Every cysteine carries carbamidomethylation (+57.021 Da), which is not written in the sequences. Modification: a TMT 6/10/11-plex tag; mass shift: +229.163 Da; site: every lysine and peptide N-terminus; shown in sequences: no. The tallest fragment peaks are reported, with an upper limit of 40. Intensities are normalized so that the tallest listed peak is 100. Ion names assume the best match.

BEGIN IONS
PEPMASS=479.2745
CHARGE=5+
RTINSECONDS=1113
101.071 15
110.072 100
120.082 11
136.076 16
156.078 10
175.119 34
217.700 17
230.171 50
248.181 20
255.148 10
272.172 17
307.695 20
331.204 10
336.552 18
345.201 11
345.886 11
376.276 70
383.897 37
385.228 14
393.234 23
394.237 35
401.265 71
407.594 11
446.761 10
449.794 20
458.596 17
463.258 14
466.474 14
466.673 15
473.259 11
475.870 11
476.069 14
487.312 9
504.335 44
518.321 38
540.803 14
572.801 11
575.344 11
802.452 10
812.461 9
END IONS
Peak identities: y1 +K 376.276 | y2 +Q 504.335 | y4(2+) +HQ 385.228 | y7(2+) +M(+15.99)ID 572.801 | b1 +D 345.201 | b3(2+) +VK 401.265 | b4(2+) +P 449.794 | b5(2+) +H 518.321 | b5(3+) 345.886 | b6(2+) +N 575.344 | b6(3+) 383.897 | b10(2+) 812.461 | y2-NH3 487.312 | y7-CH4SO(2+) 540.803 | prec-CH4SO(5+) 466.474 | prec-NH3(5+) 475.870 | immonium Q 101.071 | immonium H 110.072 | cleaved tag 230.171 | prec-CH4SO(5+) isotope 466.673 | prec-NH3(5+) isotope 476.069
Best hit: DVKPHNVM(+15.99)IDHQQK (confidence 99%)
PTMs: oxidation on M8; Chemical formula: C96[13C]12H177N26[15N]3O29S; Monoisotopic mass: 2391.3301 Da; Share of listed intensity explained: 65%; Source protein: Casein kinase II subunit alpha (Csnk2a2, F7FH41); Location: 269-282; Order taken from the database: V2-K3, M8-D10, H11-Q12

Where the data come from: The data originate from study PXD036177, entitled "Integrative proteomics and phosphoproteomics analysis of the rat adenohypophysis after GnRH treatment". Biological source: Rattus norvegicus. Adenohypophysis lysed in 8 M urea, reduced, alkylated, trypsin digested, TMT labelled, high-pH reverse-phase fractionated, IMAC phosphopeptide enrichment; EASY-nLC 1200 nanoLC coupled to Q Exactive HF-X, DDA, MaxQuant. Sample conditions: material: adenohypophysis; multiplexed conditions: negative control and GnRH (gonadorelin) treated. Protein cleavage by trypsin. Fragmentation method: HCD.